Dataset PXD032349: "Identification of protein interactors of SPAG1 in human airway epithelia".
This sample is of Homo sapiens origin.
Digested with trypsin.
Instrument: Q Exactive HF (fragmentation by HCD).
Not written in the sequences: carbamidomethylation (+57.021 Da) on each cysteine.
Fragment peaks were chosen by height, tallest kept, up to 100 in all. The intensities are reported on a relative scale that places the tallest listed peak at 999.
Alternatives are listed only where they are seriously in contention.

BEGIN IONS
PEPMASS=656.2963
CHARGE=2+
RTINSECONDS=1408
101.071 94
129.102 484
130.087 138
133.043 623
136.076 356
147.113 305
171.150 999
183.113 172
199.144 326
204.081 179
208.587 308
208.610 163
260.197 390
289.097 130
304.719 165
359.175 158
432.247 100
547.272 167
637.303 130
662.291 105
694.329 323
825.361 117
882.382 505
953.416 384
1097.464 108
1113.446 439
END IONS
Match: VVCAGYDN[Deamidated]GDIK
Match probability: 99%
Modified residues: deamidation on N8
Molecular formula: C55H86N14O21S
Monoisotopic mass: 1310.5813 Da
Matched intensity: 78%
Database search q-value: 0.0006
Protein match: Dynein axonemal assembly factor 10 (DNAAF10, Q96MX6)
Protein positions: 182-193
Taxon: Homo sapiens
Precursor neutral mass: 1310.578 Da
Residues the ladder does not order: G9-D10
Fragment ions:
a2: 171.150
imm(C(cam)): 133.043
y8: 882.382
y1-H2O: 129.102
y10: 1113.446
y2: 260.197
y9: 953.416
imm(Y): 136.076
b2: 199.144
y1: 147.113
y5: 547.272
b3: 359.175
y1-NH3: 130.087
int. CAG: 289.097
y7: 825.361
y6: 662.291
y4: 432.247